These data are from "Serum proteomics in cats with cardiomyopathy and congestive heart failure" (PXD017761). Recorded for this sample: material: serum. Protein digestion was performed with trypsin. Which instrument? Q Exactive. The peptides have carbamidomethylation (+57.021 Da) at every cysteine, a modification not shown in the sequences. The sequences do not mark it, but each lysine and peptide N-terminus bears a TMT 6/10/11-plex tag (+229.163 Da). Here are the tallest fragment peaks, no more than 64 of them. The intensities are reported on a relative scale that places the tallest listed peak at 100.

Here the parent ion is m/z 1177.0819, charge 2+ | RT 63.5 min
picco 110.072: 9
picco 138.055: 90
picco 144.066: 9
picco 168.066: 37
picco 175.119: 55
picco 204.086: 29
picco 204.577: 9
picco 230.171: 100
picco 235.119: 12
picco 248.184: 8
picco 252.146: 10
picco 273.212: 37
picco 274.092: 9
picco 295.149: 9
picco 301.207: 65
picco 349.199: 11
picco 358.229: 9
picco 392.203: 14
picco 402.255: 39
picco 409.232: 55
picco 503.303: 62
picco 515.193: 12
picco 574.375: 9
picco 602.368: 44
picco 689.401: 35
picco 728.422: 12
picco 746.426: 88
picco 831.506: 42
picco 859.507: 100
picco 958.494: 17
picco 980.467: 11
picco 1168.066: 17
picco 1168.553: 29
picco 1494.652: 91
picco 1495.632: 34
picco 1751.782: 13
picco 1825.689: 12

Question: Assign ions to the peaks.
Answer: 175.12 (y1+) | 409.23 (y3+) | 980.47 (y8+) | 1494.65 (y12+) | 1751.78 (y15+) | 301.21 (b1+) | 402.26 (b2+) | 503.30 (b3+) | 602.37 (b4+) | 689.40 (b5+) | 746.43 (b6+) | 859.51 (b7+) | 295.15 (y2-NH3+) | 392.20 (y3-NH3+) | 728.42 (b6-H2O+) | 273.21 (a1+) | 574.38 (a4+) | 1168.07 (parent-H2O++) | 1168.55 (parent-NH3++) | 235.12 (PH internal) | 515.19 (PCQE internal) | 110.07 (H immonium) | 230.17 (tag ion)

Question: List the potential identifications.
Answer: ATTVSGIPCQEWGAQEPHR (confidence 0.99)

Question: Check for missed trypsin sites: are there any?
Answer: No missed sites.

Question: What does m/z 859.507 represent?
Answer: The peak at m/z 859.507 is b7+: the first 7 residues (ATTVSGI), charge 1+.